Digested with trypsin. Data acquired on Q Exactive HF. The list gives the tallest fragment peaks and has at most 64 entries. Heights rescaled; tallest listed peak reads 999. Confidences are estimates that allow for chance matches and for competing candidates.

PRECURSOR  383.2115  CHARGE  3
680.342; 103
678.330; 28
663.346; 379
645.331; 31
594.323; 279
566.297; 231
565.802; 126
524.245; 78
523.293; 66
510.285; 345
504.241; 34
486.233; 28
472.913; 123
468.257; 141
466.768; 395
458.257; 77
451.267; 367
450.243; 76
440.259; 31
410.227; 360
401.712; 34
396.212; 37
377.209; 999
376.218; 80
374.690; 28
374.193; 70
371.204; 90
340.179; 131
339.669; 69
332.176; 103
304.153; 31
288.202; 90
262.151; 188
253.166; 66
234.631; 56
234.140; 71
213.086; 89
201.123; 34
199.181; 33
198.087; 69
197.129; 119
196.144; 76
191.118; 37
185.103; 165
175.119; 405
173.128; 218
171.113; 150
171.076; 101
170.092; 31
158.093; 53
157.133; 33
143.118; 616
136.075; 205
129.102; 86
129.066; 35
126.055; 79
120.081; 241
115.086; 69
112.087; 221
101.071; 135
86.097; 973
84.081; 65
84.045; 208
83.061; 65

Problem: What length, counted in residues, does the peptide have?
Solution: Length: 9 residues.

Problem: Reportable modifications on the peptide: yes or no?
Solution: No, none.

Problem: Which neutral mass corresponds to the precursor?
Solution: The calculation (m/z − 1.00728) × 3 returns 1146.613 Da.

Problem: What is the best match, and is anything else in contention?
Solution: QSLRPDYLR
How sure: 99%
Alternatives: none found

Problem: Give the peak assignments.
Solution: 175.12: y(1), 288.20: y(2), 451.27: y(3), 566.30: y(4), 663.35: y(5), 332.18: y(5)^2+, 410.23: y(6)^2+, 466.77: y(7)^2+, 510.29: y(8)^2+, 158.09: y(1)-NH3, 645.33: y(5)-H2O, 401.71: y(6)-NH3^2+, 458.26: y(7)-NH3^2+, 198.09: b(2)-H2O, 468.26: b(4)-NH3, 234.14: b(4)-H2O^2+, 234.63: b(4)-NH3^2+, 680.34: b(6)-NH3, 340.18: b(6)-H2O^2+, 101.07: a(1), 377.21: precursor-H2O^3+, 173.13: internal SL-CO, 201.12: internal SL, 213.09: internal PD, 84.05: imm. Q-NH3, 86.10: imm. L/I, 112.09: imm. R-NH3, 136.08: imm. Y

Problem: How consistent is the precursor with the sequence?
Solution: Using the theoretical m/z of 383.2121, one obtains an error of -1.6 ppm.

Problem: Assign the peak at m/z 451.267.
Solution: m/z: 451.267 | Ion: y(3) | Description: the last 3 residues (YLR), charge 1+

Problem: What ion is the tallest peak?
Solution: m/z 377.209 is labelled precursor-H2O^3+, which refers to the whole peptide after loss of water.